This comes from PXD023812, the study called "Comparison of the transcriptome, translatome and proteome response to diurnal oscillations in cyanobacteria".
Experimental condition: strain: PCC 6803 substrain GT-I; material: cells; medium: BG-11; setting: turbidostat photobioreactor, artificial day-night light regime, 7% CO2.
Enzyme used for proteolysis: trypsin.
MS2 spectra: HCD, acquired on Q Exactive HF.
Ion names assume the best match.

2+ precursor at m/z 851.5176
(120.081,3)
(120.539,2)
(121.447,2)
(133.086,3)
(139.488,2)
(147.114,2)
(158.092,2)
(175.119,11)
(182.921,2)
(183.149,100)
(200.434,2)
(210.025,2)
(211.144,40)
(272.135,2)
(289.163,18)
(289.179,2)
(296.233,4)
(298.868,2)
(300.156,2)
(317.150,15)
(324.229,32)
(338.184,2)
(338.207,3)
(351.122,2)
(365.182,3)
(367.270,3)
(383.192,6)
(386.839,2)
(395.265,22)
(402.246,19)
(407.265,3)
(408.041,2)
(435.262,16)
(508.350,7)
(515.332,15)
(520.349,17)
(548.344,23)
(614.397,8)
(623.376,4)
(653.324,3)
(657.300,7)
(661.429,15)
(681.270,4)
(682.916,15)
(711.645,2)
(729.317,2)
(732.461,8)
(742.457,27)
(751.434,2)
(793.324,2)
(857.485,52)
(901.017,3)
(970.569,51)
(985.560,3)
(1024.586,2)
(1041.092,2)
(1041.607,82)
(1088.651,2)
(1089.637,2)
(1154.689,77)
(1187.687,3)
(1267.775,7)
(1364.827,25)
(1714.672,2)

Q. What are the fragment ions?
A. y(1) at 175.119, y(2) at 289.163, y(3) at 402.246, y(4) at 515.332, y(5) at 614.397, y(6) at 742.457, y(7) at 857.485, y(8) at 970.569, y(9) at 1041.607, y(10) at 1154.689, y(11) at 1267.775, y(12) at 1364.827, y(12)++ at 682.916, b(3) at 338.207, b(4) at 435.262, b(5) at 548.344, b(6) at 661.429, b(7) at 732.461, y(1)-NH3 at 158.092, y(2)-NH3 at 272.135, y(9)-NH3 at 1024.586, a(4) at 407.265, a(5) at 520.349, internal IP-CO at 183.149, internal IP at 211.144, internal AID at 300.156, internal IIP at 324.229, internal PILA at 395.265, internal PILAI at 508.350, internal PILAID at 623.376

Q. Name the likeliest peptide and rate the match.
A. [Gln->pyro-Glu]-QIIPILAIDQVIINR
Conf.: 99%

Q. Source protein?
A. UPF0754 thylakoid membrane protein sll0412 (sll0412, Q55115), residues 356 to 370.